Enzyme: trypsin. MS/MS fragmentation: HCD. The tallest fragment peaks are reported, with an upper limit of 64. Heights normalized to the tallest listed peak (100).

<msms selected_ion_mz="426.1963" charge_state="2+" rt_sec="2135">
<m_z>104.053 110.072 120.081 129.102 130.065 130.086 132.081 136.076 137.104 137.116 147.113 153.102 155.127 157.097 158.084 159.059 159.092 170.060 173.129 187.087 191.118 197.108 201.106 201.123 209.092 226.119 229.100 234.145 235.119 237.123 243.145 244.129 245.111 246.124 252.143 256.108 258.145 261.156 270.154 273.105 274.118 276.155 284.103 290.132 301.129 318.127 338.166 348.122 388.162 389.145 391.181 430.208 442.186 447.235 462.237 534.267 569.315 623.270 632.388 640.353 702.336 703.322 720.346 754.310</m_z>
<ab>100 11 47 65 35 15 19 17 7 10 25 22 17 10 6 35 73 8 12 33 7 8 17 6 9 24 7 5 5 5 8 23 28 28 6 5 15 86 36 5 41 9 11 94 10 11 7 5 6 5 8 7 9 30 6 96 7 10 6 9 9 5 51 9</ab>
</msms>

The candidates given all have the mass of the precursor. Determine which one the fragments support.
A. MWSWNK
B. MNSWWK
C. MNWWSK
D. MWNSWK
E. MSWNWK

Answer: A (MWSWNK). Ion types: b and y; matched: 6 for A, 2 for B, 3 for C, 4 for D and 3 for E.

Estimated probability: 99%
Peak identities: 147.113: y1 | 261.156: y2 | 447.235: y3 | 534.267: y4 | 720.346: y5 | 318.127: b2 | 129.102: y1-H2O | 130.086: y1-NH3 | 243.145: y2-H2O | 244.129: y2-NH3 | 430.208: y3-NH3 | 702.336: y5-H2O | 703.322: y5-NH3 | 290.132: a2 | 246.124: int(WS-CO) | 256.108: int(WS-H2O) | 274.118: int(WS) | 301.129: int(WN) | 388.162: int(SWN) | 104.053: imm M | 159.092: imm W